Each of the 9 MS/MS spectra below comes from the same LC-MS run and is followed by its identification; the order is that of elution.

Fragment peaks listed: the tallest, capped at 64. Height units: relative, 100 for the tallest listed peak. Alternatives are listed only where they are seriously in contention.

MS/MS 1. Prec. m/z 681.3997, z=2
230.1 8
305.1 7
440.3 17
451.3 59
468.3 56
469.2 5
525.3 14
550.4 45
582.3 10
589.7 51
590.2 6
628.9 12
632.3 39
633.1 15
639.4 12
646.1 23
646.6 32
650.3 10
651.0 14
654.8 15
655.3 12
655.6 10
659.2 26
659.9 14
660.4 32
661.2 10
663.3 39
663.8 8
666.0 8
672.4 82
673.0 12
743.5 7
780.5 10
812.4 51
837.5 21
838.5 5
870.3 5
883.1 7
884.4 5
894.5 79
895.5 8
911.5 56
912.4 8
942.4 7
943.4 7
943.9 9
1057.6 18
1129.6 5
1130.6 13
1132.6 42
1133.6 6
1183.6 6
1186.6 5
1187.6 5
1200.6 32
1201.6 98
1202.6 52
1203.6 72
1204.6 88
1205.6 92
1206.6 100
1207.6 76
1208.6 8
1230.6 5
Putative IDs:
  [TMTpro]-YGGTEVK[TMTpro] [99%]
Mods: a TMTpro tag on the N-terminus and a TMTpro tag on K7
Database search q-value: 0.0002
Protein: Co-chaperonin GroES (groES, A0A291QE72)
Labelled peaks: a1 440.3; y1 451.3; b1 468.3; b1 M+1 469.2; b2 525.3; y2 550.4; b3 582.3; precursor-H2O^2 672.4; y4 780.5; b5 812.4; y5 837.5; y5 M+1 838.5; y6 894.5; y6 M+1 895.5; b6 911.5; b6 M+1 912.4

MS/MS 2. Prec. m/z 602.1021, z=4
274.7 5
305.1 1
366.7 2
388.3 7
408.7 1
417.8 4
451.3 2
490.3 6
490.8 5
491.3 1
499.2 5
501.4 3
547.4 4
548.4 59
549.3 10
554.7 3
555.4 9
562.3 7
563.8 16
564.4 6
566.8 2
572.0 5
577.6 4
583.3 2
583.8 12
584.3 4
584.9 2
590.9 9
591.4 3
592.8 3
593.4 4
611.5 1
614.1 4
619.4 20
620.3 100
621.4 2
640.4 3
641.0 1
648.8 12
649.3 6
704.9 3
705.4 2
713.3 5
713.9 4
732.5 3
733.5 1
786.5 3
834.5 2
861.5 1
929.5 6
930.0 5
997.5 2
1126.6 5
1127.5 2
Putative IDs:
  [TMTpro]-SVQNTYEIGEK[TMTpro]PK[TMTpro] [99%]
Mods: a TMTpro tag on the N-terminus, a TMTpro tag on K11 and a TMTpro tag on K13
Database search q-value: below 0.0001
Protein: Uncharacterized protein (KY5_4508, A0A291QDD8)
Labelled peaks: y2^2 274.7; b6^2 499.2; y2 548.4; y2 M+1 549.3; b7^2 563.8; y5^2 583.8; a3 591.4; b3 619.4; b8^2 620.3; b9^2 648.8; b10^2 713.3; y8^2 786.5; b5 834.5; b11^2 929.5; b6 997.5; b7 1126.6; b7 M+1 1127.5

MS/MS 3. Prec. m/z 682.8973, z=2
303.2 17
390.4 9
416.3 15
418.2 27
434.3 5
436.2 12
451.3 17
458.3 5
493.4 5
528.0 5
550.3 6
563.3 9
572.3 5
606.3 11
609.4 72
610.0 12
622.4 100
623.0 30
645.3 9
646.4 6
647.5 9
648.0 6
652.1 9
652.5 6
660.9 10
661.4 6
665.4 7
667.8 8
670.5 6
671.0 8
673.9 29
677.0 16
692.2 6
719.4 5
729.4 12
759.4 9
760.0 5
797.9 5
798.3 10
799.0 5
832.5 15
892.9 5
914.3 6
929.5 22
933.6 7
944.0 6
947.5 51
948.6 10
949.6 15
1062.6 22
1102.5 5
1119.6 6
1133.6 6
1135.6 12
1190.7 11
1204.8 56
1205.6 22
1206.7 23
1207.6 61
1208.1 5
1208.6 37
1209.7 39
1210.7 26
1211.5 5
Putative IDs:
  [TMTpro]-MGILLTEGAR [90%]
Mods: a TMTpro tag on the N-terminus
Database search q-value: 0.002
Labelled peaks: y3 303.2; b1 436.2; b3 606.3; precursor-H2O^2 673.9; b4 719.4; y7 759.4; b5 832.5; y9 929.5; b6 933.6; b7 1062.6; b8 1119.6; b9 1190.7

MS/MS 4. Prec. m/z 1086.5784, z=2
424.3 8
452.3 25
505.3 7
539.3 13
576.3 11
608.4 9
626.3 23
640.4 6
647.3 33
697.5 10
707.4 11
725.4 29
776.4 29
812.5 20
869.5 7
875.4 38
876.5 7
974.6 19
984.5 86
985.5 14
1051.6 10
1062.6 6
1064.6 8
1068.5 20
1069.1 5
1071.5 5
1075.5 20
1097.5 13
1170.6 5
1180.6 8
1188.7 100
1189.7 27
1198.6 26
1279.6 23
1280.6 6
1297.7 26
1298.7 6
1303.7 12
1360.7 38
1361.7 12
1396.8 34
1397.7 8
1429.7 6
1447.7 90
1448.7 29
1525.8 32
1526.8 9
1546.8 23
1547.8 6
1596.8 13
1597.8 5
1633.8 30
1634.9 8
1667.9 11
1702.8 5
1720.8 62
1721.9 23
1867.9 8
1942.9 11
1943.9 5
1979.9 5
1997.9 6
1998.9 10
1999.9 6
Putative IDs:
  [TMTpro]-FSSVSGDLTVVEAAGSSVR [99%]
Mods: a TMTpro tag on the N-terminus
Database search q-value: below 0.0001
Protein: DUF4097 domain-containing protein (KY5_5408c, A0A291QFY3)
Labelled peaks: a1 424.3; b1 452.3; y5 505.3; b2 539.3; y6 576.3; b3-H2O 608.4; b3 626.3; y7 647.3; a4 697.5; b4-H2O 707.4; b4 725.4; y8 776.4; b5 812.5; b6 869.5; y9 875.4; y9 M+1 876.5; y10 974.6; b7 984.5; b7 M+1 985.5; y11 1075.5; b8 1097.5; b9-H2O 1180.6; y12 1188.7; y12 M+1 1189.7; b9 1198.6; b10-H2O 1279.6; b10-H2O M+1 1280.6; b10 1297.7; b10 M+1 1298.7; y13 1303.7; y14 1360.7; y14 M+1 1361.7; b11 1396.8; b11 M+1 1397.7; y15-H2O 1429.7; y15 1447.7; y15 M+1 1448.7; b12 1525.8; b12 M+1 1526.8; y16 1546.8; y16 M+1 1547.8; b13 1596.8; b13 M+1 1597.8; y17 1633.8; y17 M+1 1634.9; b14 1667.9; y18-H2O 1702.8; y18 1720.8; y18 M+1 1721.9; b18-H2O 1979.9; b18 1997.9

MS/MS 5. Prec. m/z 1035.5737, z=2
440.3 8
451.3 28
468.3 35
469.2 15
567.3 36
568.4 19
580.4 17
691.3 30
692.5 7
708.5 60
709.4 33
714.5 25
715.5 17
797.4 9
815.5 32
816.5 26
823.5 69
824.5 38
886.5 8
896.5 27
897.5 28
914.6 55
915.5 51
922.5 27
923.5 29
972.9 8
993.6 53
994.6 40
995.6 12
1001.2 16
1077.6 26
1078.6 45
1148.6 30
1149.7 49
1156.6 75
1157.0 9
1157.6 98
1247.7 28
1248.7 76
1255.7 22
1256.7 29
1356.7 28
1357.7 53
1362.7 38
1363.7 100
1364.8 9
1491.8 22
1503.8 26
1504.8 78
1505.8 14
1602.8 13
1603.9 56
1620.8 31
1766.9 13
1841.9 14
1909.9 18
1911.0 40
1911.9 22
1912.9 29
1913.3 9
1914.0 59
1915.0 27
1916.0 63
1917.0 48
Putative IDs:
  [TMTpro]-YVFTVYAVDQEK[TMTpro] [99%]
Mods: a TMTpro tag on the N-terminus and a TMTpro tag on K12
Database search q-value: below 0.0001
Protein: Phospholipid-binding protein (KY5_1697, A0A291Q5F3)
Labelled peaks: a1 440.3; y1 451.3; b1 468.3; b1 M+1 469.2; b2 567.3; y2 580.4; y3 708.5; y3 M+1 709.4; b3 714.5; b4-H2O 797.4; b4 815.5; y4 823.5; y4 M+1 824.5; a5 886.5; b5-H2O 896.5; b5-NH3 897.5; b5 914.6; y5 922.5; y6 993.6; y6 M+1 994.6; b6 1077.6; b7 1148.6; y7 1156.6; b8 1247.7; y8 1255.7; y9 1356.7; b9 1362.7; y10 1503.8; y11 or b11-NH3 1602.8

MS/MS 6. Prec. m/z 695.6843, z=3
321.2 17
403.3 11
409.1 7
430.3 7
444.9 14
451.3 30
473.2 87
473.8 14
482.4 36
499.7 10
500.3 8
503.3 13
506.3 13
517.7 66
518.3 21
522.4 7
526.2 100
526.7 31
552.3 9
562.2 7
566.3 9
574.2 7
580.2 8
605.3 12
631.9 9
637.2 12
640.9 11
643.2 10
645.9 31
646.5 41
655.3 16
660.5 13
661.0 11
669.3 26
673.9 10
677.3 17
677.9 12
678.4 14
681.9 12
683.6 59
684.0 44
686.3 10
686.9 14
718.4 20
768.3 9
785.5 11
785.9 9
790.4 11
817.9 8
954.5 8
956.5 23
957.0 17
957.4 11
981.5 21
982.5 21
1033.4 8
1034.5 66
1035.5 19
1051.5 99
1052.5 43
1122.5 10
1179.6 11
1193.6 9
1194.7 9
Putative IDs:
  [TMTpro]-GGWISTGAPWVYDTDR [99%]
Mods: a TMTpro tag on the N-terminus
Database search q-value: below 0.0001
Protein: DNA 3'-5' helicase (KY5_5947c, A0A291QHP7)
Labelled peaks: b7^2 482.4; y4 506.3; b8^2 517.7; y8^2 526.2; y9^2 562.2; b9^2 566.3; b3 605.3; y11^2 640.9; y5 669.3; y12^2 684.0; b4 718.4; y6 768.3; b12^2 790.4; y7 954.5; b8 1034.5; b8 M+1 1035.5; y8 1051.5; y8 M+1 1052.5; y9 1122.5; y10 1179.6

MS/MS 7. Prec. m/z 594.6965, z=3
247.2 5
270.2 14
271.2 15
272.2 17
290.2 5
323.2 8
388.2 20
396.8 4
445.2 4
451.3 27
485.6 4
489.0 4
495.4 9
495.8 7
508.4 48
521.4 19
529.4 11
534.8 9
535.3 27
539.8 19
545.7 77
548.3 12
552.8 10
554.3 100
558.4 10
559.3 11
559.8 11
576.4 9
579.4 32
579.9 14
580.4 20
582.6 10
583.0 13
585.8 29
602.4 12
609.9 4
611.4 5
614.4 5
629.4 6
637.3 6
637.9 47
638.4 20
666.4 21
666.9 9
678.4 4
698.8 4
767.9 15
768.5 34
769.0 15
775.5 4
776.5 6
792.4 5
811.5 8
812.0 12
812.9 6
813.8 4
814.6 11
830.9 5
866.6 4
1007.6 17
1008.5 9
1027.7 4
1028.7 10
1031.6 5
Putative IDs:
  [TMTpro]-LNLFTNPVAGK[TMTpro] [90%]
Mods: a TMTpro tag on the N-terminus and a TMTpro tag on K11
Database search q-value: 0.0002
Protein: 4-carboxymuconolactone decarboxylase domain/alkylhydroperoxidase AhpD family core domain protein (KY5_3316c, A0A291QA64)
Labelled peaks: y3^2 290.2; y5^2 388.2; y6^2 445.2; y1 451.3; y2 508.4; b7^2 552.8; y3 579.4; b8^2 602.4; b9^2 637.9; b10^2 666.4; y4 678.4; b4 792.4; b6 1007.6; b6 M+1 1008.5

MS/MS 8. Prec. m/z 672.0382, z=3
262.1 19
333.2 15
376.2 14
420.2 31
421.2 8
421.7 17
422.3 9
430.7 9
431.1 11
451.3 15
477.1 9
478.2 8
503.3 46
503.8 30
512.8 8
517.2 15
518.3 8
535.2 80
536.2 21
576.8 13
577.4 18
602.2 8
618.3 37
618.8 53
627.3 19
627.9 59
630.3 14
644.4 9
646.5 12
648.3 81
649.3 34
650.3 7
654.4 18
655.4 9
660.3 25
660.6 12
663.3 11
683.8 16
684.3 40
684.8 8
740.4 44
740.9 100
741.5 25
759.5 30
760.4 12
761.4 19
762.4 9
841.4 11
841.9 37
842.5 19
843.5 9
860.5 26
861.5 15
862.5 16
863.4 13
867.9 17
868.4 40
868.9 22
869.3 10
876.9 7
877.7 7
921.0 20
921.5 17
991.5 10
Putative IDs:
  [TMTpro]-IEVITYETLLDSASR [99%]
Mods: a TMTpro tag on the N-terminus
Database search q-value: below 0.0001
Protein: Shedu protein SduA C-terminal domain-containing protein (KY5_4200, A0A291QCB8)
Labelled peaks: y2 262.1; y3 333.2; y4 420.2; y4 M+1 421.2; y5-H2O 517.2; y5 535.2; y5 M+1 536.2; b7^2 576.8; a3 or b8-H2O^2 618.3; b8^2 627.3; y6-H2O 630.3; b3 646.5; y6 648.3; y6 M+1 649.3; b9^2 683.8; b10^2 740.9; b4 759.5; b4 M+1 760.4; y7 761.4; y7 M+1 762.4; b12^2 841.9; b5-H2O 842.5; b5-H2O M+1 843.5; b5 860.5; b5 M+1 861.5; y8 862.5; b13^2 876.9; b14^2 921.0; y9 991.5

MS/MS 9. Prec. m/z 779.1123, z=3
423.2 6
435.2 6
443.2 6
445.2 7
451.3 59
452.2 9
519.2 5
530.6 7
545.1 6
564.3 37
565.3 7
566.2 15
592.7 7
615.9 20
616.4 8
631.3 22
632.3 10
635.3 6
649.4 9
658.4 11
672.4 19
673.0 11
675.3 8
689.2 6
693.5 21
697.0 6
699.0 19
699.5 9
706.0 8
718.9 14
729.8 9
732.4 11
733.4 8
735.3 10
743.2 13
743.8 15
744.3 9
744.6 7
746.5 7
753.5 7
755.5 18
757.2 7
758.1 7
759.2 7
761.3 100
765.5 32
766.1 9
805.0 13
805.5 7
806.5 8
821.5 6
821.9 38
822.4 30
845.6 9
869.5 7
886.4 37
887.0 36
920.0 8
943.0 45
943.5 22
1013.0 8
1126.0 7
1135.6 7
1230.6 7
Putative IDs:
  [TMTpro]-TPEEVAEAVLDALELK[TMTpro] [90%]
Mods: a TMTpro tag on the N-terminus and a TMTpro tag on K16
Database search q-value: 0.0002
Protein: Shikimate kinase (aroK, A0A291Q472)
Labelled peaks: y1 451.3; y1 M+1 452.2; y2 564.3; y2 M+1 565.3; b8^2 566.2; b9^2 615.9; b10^2 672.4; y3 693.5; b11^2 729.8; b4 761.3; b12^2 765.5; y4 806.5; b13^2 821.9; b14^2 886.4; b15^2 943.0; b9 1230.6

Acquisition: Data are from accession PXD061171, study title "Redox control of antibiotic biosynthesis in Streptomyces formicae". Origin (species): Streptomyces formicae. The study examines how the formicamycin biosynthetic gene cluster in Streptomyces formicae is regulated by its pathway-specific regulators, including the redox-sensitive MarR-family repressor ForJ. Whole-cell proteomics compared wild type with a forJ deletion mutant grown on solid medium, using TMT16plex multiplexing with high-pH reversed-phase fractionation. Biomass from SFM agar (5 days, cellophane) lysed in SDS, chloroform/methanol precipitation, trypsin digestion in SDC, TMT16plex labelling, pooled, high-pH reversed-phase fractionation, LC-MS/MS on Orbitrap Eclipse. Experimental condition: material: whole-cell biomass; medium: SFM agar; time: 5 days growth. enzyme=trypsin. The fragmentation method was CID, and the measurements were made on Orbitrap Eclipse. Fragments were measured at unit resolution, so match them within 0.5 m/z.